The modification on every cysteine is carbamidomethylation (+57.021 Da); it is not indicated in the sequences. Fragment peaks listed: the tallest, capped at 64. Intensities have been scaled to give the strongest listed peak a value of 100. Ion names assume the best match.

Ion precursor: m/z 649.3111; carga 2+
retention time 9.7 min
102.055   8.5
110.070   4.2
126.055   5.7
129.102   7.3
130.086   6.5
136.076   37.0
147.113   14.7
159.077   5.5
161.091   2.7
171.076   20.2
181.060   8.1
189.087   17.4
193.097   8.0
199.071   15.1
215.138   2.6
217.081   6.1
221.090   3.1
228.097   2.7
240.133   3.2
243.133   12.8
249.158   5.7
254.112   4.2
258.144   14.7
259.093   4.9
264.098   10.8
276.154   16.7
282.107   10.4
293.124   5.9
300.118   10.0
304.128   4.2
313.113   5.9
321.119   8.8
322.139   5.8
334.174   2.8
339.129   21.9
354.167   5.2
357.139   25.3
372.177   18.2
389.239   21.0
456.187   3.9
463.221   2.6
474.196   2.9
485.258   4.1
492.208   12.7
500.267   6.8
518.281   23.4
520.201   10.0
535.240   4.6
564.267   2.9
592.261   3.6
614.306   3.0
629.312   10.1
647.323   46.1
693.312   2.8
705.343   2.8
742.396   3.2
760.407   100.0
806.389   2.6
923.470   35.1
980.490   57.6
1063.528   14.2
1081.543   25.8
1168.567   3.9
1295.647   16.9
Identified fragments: y(1) +K at 147.113; y(2) +E at 276.154; y(3) +L at 389.239; y(4) +E at 518.281; y(5) +E at 647.323; y(6) +L at 760.407; y(7) +Y at 923.470; y(8) +G at 980.490; y(9) +T at 1081.543; y(10) +S at 1168.567; b(2) +ES at 217.081; y(1)-H2O at 129.102; y(1)-NH3 at 130.086; y(2)-H2O at 258.144; y(4)-H2O at 500.267; y(5)-H2O at 629.312; y(6)-H2O at 742.396; y(9)-H2O at 1063.528; b(2)-H2O at 199.071; b(3)-H2O at 300.118; b(4)-H2O at 357.139; b(5)-H2O at 520.201; a(1) at 102.055; a(2) at 189.087; internal TG at 159.077; internal GY-CO at 193.097; internal LE-CO at 215.138; internal GY at 221.090; internal LE at 243.133; internal EE at 259.093; internal TGY-H2O at 304.128; internal TGY at 322.139; internal GYL at 334.174; internal LEE-H2O at 354.167; internal LEE at 372.177; internal GYLE at 463.221; internal LEEL at 485.258; internal YLEE at 535.240; Y immonium at 136.076
Sequences that fit:
1. ESTGYLEELEK (firm, 99%)
Elemental formula: C56H88N12O23 | Error: -0.7 ppm | Matched intensity: 78% | Bonds covered: 10 of 10 | Residues whose order the peaks leave open: none

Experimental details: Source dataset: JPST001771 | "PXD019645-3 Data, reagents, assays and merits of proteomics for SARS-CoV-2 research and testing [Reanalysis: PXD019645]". For digestion, trypsin was used. Instrument used: Orbitrap Fusion Lumos.